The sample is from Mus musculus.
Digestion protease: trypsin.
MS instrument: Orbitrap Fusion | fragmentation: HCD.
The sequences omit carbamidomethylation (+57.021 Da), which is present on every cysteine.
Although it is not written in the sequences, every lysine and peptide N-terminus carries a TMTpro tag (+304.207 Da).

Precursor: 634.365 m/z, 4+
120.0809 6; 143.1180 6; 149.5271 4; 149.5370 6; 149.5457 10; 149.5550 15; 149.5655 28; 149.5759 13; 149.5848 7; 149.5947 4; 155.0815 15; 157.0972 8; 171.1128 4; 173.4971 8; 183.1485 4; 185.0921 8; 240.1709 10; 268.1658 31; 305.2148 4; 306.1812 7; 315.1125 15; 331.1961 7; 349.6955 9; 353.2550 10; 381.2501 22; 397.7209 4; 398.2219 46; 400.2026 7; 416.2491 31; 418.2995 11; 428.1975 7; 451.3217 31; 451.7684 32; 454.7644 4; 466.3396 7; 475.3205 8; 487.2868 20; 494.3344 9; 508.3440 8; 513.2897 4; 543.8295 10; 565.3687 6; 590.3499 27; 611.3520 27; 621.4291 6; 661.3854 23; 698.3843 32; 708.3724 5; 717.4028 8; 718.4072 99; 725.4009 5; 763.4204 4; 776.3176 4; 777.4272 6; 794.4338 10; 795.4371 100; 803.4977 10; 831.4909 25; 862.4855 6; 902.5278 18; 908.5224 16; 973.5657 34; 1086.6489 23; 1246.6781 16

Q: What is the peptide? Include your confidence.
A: LGN[Deamidated]AGIAALCPGLLLPSCK
P(correct): 99%

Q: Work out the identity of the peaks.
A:
ion	m/z
y1	451.32
y2	611.35
y2²⁺	306.18
y3	698.38
y3²⁺	349.70
y4	795.44
y4²⁺	398.22
y5	908.52
y5²⁺	454.76
b1	418.30
b2	475.32
b3	590.35
b4	661.39
b5	718.41
b6	831.49
b7	902.53
b8	973.57
b9	1086.65
b10	1246.68
y4-H2O	777.43
a6	803.50
internal GI-CO	143.12
internal PG	155.08
internal PS-CO	157.10
internal GI	171.11
internal PS	185.09
internal PGL	268.17
internal CPG	315.11
internal PGLL	381.25
internal LCPG	428.20
internal PGLLL	494.33
intact tag	305.21

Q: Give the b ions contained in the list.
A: b1, b2, b3, b4, b5, b6, b7, b8, b9 and b10.

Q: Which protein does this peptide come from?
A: Ribonuclease inhibitor (Rnh1, Q91VI7), residues 234 to 252.

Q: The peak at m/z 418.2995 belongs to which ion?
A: The ion b1 gives the peak at m/z 418.2995; it corresponds to the first residue (L), charge 1+.